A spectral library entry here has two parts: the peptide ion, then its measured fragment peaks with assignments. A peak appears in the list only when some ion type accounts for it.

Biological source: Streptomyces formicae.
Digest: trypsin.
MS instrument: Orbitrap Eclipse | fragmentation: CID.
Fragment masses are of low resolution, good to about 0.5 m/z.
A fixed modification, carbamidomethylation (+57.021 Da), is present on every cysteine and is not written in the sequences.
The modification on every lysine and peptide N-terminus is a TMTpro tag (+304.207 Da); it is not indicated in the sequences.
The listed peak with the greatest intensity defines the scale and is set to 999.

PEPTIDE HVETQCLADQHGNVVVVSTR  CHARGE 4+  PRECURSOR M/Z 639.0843
335.69	366	b3(2+)
442.30	579	b1
450.34	330	b5(2+)
462.26	338	y4
530.32	415	b6(2+)
541.36	336	b2
561.28	762	y5
562.34	266	y5 isotope
586.80	363	b7(2+)
598.35	767	y11(2+)
599.24	999	b13(3+)
655.85	295	y12(2+)
660.44	566	y6
670.49	687	b3
671.39	284	b3 isotope
679.79	705	b9(2+)
691.51	575	y13(2+)
747.86	206	y14(2+)
828.38	669	y15(2+)
930.47	310	y9
931.40	161	y9 isotope
942.47	414	y17(2+)
947.46	174	b14(2+)
P(correct): 99%